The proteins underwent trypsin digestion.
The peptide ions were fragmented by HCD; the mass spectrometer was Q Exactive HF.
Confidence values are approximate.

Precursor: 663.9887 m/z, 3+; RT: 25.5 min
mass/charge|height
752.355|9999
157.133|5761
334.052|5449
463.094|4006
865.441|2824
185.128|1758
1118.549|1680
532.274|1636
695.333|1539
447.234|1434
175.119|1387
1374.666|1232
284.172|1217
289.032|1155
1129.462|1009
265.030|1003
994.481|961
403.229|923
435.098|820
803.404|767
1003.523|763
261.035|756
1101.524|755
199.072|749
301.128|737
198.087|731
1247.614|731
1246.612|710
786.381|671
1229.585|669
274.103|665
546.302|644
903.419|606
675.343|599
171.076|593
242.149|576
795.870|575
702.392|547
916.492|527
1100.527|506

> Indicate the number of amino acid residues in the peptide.
Length: 19 residues.

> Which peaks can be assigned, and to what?
752.355 y13^2, 157.133 a2, 185.128 b2, 1118.549 y9, 447.234 y3, 1374.666 y12, 284.172 y2, 803.404 y6, 1003.523 y8, 1101.524 y9-NH3, 301.128 internal YH, 1247.614 y10 isotope, 1246.612 y10, 786.381 y6-NH3, 1229.585 y10-NH3, 274.103 internal SEG, 546.302 y4, 903.419 y17^2, 675.343 y5, 242.149 b3, 795.870 y14^2, 916.492 y7, 1100.527 y9-H2O

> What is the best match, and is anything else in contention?
AIGSASEGAQS(fo)SLQEVYHK (good); or AIGSASEGAQSS(fo)LQEVYHK (speculative)

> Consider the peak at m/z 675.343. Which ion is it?
The ion observed at m/z 675.343 is y5. It represents the last 5 residues (EVYHK), charge 1+.

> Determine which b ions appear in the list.
b2 and b3.